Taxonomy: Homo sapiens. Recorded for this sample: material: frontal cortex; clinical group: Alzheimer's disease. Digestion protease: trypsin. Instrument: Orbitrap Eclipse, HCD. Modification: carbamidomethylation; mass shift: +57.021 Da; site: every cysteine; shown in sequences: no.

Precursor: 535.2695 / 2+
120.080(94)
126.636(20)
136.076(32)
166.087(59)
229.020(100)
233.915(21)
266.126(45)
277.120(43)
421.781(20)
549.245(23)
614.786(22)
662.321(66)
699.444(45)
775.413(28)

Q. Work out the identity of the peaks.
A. 166.087 (y1 +F), 266.126 (b2 +HQ), 549.245 (b5 +PAD), 662.321 (b6 +L), 775.413 (b7 +L), 277.120 (y2-H2O), 120.080 (imm(F))

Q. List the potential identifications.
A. HQPADLLEF (confident, 99%)

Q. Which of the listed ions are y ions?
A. y1.

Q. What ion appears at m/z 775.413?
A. Peak at m/z 775.413, assigned b7: the first 7 residues (HQPADLL), charge 1+.

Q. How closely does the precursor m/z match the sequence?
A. Error +0.4 ppm vs. calculated m/z 535.2693.